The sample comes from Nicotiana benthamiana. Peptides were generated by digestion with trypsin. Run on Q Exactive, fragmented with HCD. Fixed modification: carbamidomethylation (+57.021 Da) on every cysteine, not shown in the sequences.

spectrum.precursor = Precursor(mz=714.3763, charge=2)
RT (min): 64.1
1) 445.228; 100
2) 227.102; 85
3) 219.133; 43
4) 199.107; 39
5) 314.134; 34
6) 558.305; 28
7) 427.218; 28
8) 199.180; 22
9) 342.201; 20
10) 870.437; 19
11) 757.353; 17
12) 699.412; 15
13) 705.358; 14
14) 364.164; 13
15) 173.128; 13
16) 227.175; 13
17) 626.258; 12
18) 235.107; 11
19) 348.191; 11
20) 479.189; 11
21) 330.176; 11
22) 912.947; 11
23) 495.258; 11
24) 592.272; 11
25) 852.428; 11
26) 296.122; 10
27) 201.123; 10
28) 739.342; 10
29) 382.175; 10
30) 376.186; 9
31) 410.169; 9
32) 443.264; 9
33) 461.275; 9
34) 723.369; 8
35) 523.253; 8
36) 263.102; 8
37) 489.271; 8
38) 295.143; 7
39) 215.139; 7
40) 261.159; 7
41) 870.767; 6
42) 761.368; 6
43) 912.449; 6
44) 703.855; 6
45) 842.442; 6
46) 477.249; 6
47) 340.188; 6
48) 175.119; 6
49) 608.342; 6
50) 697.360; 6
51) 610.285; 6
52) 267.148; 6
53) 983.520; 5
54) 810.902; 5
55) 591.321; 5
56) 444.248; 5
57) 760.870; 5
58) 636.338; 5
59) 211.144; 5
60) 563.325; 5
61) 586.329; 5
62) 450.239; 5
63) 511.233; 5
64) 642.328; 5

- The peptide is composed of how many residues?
  Number of residues: 12.

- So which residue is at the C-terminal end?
  L/I, that is, leucine or isoleucine.

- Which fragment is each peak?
  219.133 y2+ +SL; 445.228 y4+ +PE; 227.175 b2+ +IL; 342.201 b3+ +D; 489.271 b4+ +F; 636.338 b5+ +F; 723.369 b6+ +S; 870.437 b7+ +F; 983.520 b8+ +L; 201.123 y2-H2O+; 427.218 y4-H2O+; 852.428 b7-H2O+; 199.180 a2+; 461.275 a4+; 608.342 a5+; 842.442 a7+; 296.122 internal PES-H2O; 314.134 internal PES; 340.188 internal LPE; 348.191 internal SFL; 364.164 internal FFS-H2O; 376.186 internal LDF; 382.175 internal FFS; 410.169 internal DFF; 495.258 internal FSFL; 523.253 internal LDFF

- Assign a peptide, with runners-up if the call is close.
  ILDFFSFLPESL
Assignment confidence: near certain
Not ruled out: none in contention